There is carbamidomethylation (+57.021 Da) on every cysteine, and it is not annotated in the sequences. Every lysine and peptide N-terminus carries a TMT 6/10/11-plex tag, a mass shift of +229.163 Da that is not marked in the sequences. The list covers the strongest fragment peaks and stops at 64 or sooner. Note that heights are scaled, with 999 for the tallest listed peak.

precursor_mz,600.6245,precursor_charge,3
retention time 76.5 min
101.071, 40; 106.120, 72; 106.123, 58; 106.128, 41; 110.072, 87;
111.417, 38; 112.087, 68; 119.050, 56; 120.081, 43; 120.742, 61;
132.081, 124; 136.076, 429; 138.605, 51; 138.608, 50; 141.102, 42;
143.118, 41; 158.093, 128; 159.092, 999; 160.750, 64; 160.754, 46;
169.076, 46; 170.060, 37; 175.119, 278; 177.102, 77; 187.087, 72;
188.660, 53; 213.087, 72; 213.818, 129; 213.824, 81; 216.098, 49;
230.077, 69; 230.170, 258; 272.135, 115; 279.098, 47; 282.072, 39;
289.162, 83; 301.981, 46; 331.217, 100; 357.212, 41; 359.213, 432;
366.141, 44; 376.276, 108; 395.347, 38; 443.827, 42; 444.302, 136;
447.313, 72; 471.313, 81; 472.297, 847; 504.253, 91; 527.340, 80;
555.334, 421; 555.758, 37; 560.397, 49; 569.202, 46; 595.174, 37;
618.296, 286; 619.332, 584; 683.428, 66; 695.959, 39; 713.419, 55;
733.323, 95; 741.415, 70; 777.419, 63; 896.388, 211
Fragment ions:
- imm. W, 159.09
- b2, 472.30
- b3, 619.33
- b1, 359.21
- imm. Y, 136.08
- b3-CH4SO, 555.33
- y5, 618.30
- y1, 175.12
- whole tag, 230.17
- y7, 896.39
- a2, 444.30
- y1-NH3, 158.09
- y2-NH3, 272.14
- a1, 331.22
- y6, 733.32
- y4, 504.25
- y2, 289.16
- b4-CH4SO, 741.42
- int. DN, 230.08
- imm. R-NH3, 112.09
- int. SQ, 216.10
- int. YD, 279.10
- imm. Q, 101.07
Suggested sequence: ELM(ox)WVYDNSQNR - 99%
Modified residues: oxidation on M3
Mass error: +0.3 ppm
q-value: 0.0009

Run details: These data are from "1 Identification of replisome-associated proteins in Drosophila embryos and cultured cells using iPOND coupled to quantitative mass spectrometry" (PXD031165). Sampled organism(s): Drosophila melanogaster. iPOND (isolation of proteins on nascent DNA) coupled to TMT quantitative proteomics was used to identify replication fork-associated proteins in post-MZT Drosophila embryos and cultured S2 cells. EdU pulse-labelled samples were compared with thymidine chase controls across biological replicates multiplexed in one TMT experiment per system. Conditions of this sample: material: whole embryos; time: 3-5 h after egg laying (post-MZT); extract: iPOND streptavidin pull-down of EdU-labelled nascent chromatin; multiplexed conditions: EdU pulse and thymidine chase replicates. Proteolysis was carried out with trypsin. Fragmentation type: HCD.